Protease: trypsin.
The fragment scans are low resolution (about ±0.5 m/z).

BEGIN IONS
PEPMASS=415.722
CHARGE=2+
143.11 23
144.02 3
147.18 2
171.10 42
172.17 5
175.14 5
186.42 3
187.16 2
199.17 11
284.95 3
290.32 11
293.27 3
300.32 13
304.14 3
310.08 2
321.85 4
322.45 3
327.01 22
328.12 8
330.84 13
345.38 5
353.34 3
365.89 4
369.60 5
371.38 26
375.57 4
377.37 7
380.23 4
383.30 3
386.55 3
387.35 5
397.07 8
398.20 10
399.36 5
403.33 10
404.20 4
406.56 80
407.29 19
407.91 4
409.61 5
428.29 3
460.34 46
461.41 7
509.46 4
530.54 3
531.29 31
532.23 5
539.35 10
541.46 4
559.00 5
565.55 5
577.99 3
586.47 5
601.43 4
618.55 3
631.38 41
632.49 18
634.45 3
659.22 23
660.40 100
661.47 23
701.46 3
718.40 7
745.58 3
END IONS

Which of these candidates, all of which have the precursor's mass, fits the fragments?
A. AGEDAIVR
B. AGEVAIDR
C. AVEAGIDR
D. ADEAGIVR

C, AVEAGIDR. The number of matched b and y ions is 3 for A, 6 for B, 13 for C and 5 for D.

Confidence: very high
Fragment assignments:
m/z 143.11: a2
m/z 171.10: b2
m/z 175.14: y1
m/z 290.32: y2
m/z 300.32: b3
m/z 330.84: y6^2+
m/z 353.34: b4-18
m/z 371.38: b4
m/z 403.33: y3
m/z 406.56: p-18^2+
m/z 428.29: b5
m/z 460.34: y4
m/z 461.41: y4 13C
m/z 531.29: y5
m/z 532.23: y5 13C
m/z 541.46: b6
m/z 660.40: y6
m/z 661.47: y6 13C